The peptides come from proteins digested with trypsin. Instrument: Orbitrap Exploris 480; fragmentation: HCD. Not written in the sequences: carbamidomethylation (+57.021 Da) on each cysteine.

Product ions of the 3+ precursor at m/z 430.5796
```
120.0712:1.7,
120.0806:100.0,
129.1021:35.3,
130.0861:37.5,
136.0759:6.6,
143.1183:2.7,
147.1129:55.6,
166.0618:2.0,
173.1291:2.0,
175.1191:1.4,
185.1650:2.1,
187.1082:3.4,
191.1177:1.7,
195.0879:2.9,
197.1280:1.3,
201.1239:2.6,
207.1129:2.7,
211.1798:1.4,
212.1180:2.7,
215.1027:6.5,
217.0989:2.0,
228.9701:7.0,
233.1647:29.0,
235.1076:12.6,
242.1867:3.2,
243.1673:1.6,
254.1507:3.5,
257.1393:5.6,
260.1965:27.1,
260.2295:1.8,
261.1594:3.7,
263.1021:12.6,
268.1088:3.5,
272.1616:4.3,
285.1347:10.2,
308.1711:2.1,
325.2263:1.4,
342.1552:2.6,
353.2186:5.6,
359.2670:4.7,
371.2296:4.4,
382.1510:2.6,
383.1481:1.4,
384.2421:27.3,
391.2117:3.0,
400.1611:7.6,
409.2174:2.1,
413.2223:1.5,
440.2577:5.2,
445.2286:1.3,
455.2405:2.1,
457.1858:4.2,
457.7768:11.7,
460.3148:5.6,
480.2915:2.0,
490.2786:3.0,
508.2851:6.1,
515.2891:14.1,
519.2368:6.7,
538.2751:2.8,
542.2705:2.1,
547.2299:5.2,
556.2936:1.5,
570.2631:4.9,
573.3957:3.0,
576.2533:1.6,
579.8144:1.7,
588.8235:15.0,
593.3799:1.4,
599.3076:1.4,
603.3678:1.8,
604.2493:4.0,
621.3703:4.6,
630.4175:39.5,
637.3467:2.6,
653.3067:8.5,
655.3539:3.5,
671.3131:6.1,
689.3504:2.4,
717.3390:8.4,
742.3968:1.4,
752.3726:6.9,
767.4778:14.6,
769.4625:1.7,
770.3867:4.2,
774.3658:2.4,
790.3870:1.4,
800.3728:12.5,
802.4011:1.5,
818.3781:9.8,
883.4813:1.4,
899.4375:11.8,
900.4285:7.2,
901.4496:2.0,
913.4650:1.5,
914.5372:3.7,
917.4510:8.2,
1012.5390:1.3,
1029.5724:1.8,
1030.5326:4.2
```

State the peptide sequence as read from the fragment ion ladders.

Since the precursor at m/z 430.5796 has charge 3+, its neutral mass is 1288.717 Da.

y-ion series, C-terminus onward, starting at 19.018 (water plus a proton):
y1 147.1129: +128.0951 = K
y2 260.1965: +113.0836 = L/I
y3 359.2670: +99.0705 = V
y4 460.3148: +101.0478 = T
y5 573.3957: +113.0809 = L/I
y6 630.4175: +57.0218 = G
y7 767.4778: +137.0603 = H
y8 914.5372: +147.0594 = F
y9 1029.5724: +115.0352 = D
Remaining mass between the last y ion and MH+: 260.15 = possibly F + L/I

Reading the b ions from the N-terminus, with a proton (1.007) as the start:
b2 261.1594: +260.1521 = possibly F + L/I
b? 717.3390: +456.1796 = a gap, left open
b? 1030.5326: +313.1936 = a gap, left open
From the last b ion up to MH+ less water: 241.18 = possibly K + L/I

Result: {260.1521}DFHGLTVLK, incomplete where a mass is shown. Any L could be I.

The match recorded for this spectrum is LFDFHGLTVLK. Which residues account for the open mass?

- LF: calculated 260.152, observed 260.1521
Total: 1288.718 Da calculated, 1288.717 Da from the precursor.

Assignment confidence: 0.99
What each peak is:
ion	m/z
immonium F	120.08
y1-H2O	129.10
y1-NH3	130.09
y1	147.11
int(TV-CO)	173.13
int(HG)	195.09
int(TV)	201.12
a2	233.16
int(FD-CO)	235.11
y2-H2O	242.19
y2-NH3	243.17
int(GLT-H2O)	254.15
int(FH-CO)	257.14
y2	260.20
b2	261.16
int(FD)	263.10
int(GLT)	272.16
int(FH)	285.13
int(HGL)	308.17
int(FHG)	342.16
y3	359.27
int(GLTV)	371.23
y7^2	384.24
int(DFH)	400.16
int(HGLT)	409.22
int(FHGL)	455.24
int(DFHG)	457.19
y8^2	457.78
y4	460.31
y9^2	515.29
int(FDFH)	547.23
y5	573.40
y10-H2O^2	579.81
y10^2	588.82
y6	630.42
b6	717.34
y7	767.48
b8-H2O	913.47
y8	914.54
y9	1029.57
b9	1030.53